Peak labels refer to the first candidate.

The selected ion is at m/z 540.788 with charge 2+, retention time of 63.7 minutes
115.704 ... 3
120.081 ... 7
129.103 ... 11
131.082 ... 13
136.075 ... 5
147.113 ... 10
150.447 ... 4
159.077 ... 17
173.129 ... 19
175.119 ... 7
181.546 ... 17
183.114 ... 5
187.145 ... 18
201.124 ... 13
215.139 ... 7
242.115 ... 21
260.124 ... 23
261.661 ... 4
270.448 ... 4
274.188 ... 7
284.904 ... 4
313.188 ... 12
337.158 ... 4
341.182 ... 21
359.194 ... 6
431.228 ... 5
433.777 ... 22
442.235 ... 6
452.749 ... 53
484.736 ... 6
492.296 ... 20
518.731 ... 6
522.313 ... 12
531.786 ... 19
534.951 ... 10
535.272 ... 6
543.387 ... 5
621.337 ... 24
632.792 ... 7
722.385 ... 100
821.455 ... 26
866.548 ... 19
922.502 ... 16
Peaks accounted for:
y1: 175.119
y2: 274.188
y4: 492.296
y5: 621.337
y6: 722.385
y7: 821.455
y8: 922.502
b2: 159.077
b3: 260.124
b4: 359.194
y8-H2O(2+): 452.749
b3-H2O: 242.115
b4-H2O: 341.182
b5-H2O: 442.235
a2: 131.082
precursor-H2O(2+): 531.786
internal TV-CO: 173.129
internal TV-H2O: 183.114
internal TV: 201.124
immonium F: 120.081
Best candidate: SATVTEAFVR
Confidence: high, 99%
Modifications: none
Chemical formula: C47H77N13O16
Theoretical neutral mass: 1079.5611 Da
Share of listed intensity explained: 68%
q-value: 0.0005
Organism: Mus musculus
Specificity: one end was not made by the enzyme

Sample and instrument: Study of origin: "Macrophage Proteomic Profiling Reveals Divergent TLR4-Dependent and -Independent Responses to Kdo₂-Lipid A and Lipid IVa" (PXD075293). The sample analysed here came from Mus musculus. The digesting enzyme was trypsin. For these measurements the instrument was LTQ Orbitrap Elite and fragmentation was done by HCD.